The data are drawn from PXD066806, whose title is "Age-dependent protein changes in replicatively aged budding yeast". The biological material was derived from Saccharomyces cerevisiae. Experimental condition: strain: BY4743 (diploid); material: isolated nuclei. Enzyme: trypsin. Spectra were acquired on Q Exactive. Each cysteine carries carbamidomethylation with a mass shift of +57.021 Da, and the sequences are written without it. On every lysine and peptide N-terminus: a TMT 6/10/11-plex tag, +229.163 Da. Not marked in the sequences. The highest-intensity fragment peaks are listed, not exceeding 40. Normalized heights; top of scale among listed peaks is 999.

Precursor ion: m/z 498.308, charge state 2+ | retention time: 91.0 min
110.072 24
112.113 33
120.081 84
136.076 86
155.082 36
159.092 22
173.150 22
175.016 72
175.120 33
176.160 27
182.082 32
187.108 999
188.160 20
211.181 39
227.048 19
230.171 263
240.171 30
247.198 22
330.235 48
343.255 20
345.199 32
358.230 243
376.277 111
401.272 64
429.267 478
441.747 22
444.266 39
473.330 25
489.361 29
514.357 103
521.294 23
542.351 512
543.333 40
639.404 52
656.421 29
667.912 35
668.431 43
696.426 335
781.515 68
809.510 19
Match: QALPGIPA [almost certain, 98%]
PTMs: only the fixed ones
Elemental formula: C43[13C]4H79N10[15N]O12
Matched intensity: 77%
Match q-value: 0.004
Precursor neutral mass: 994.601 Da
Cleavage: one end was not made by the enzyme
Assigned peaks: 155.08 internal PG, 187.11 y2, 230.17 cleaved tag, 330.24 a1, 358.23 b1, 401.27 a2, 429.27 b2, 514.36 a3, 542.35 b3, 639.40 b4, 668.43 a5, 696.43 b5, 781.52 a6, 809.51 b6